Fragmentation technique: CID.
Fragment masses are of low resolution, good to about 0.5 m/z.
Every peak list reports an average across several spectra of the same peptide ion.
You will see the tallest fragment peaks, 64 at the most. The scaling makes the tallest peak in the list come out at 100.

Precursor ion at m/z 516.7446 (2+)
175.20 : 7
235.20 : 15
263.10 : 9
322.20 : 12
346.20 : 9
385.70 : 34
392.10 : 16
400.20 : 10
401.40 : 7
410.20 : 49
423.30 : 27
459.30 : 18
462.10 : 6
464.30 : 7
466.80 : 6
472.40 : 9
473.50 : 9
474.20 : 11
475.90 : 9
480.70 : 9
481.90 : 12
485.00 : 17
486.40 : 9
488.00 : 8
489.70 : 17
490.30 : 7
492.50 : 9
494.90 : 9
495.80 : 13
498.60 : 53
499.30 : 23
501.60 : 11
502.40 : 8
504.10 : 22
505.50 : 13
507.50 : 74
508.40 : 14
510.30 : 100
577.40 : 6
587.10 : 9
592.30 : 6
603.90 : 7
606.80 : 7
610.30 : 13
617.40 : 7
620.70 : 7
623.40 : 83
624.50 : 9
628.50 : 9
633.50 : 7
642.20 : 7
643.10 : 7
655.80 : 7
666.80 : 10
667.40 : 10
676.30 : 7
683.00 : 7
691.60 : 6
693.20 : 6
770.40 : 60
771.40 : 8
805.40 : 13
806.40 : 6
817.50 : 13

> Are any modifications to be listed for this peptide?
Yes, specifically oxidation on M3.

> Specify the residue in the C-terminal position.
Residue: arginine (R).

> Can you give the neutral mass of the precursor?
1031.475 Da; that is (m/z − 1.00728) times 2.

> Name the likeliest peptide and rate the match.
DFM(+15.99)ISTFR
Certainty: 0.99
Other candidates: none close

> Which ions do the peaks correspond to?
y1 (175.20), a2 (235.20), b2 (263.10), y2 (322.20), y6++ (385.70), b3-H2O (392.10), b3 (410.20), y3 (423.30), y7++ (459.30), p-H2O++ (507.50), y4 (510.30), b5-H2O (592.30), b5 (610.30), y5 (623.40), y5 13C (624.50), y6 (770.40), y6 13C (771.40)

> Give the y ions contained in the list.
y1, y2, y3, y4, y5, y6 and y7.

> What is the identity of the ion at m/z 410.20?
Ion: b3. m/z: 410.20. Corresponds to the first 3 residues (DFM), charge 1+.

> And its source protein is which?
SWI/SNF and RSC complexes subunit ssr1 (ssr1, O13788), residues 95 to 102.